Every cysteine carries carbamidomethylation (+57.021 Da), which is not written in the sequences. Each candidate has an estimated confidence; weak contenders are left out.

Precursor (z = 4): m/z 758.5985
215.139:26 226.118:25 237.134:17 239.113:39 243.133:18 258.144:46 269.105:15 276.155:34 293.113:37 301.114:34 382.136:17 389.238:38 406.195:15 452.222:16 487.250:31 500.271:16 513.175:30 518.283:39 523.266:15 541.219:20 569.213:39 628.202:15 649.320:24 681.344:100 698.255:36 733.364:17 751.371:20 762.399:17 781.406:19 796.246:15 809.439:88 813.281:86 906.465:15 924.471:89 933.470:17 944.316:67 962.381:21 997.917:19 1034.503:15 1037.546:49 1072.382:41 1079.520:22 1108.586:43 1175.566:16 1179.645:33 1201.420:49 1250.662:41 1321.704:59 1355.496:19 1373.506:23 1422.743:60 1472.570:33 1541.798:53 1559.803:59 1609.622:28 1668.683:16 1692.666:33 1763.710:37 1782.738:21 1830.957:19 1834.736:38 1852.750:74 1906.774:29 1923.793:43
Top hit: NADMHEDMQETAVHTAAAALDKYEIEK [confident]
Molecular formula: C127H199N35O47S2
Intensity explained: 82%
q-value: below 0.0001
Neutral mass: 3030.365 Da
Stretches of unproven order: N1-D3, M4-H5, T11-A12, E26-K27
Labelled peaks: 215.14 EI-CO internal, 237.13 VH internal, 239.11 HT internal, 243.13 EI internal, 258.14 y2-H2O, 269.11 MH internal, 276.16 y2, 293.11 YE internal, 301.11 b3, 382.14 HED internal, 389.24 y3, 406.20 YEI internal, 500.27 y4-H2O, 513.18 DMHE internal, 518.28 y4, 541.22 a5, 569.21 b5, 681.34 y5, 698.26 b6, 809.44 y6, 813.28 b7, 924.47 y7, 944.32 b8, 997.92 b19^2, 1037.55 y8, 1072.38 b9, 1108.59 y9, 1201.42 b10, 1250.66 y11, 1321.70 y12, 1355.50 b12-H2O, 1373.51 b12, 1422.74 y13, 1472.57 b13, 1541.80 y14-H2O, 1559.80 y14, 1609.62 b14, 1692.67 b15-H2O, 1763.71 b16-H2O, 1830.96 y17, 1834.74 b17-H2O, 1852.75 b17, 1906.77 b18-NH3, 1923.79 b18

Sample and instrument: Source organism: Schistosoma mansoni. Experimental condition: material: male posterior third (back end); time: adult, 45 days after mouse infection; sex: male. Enzymatic digestion was performed using trypsin.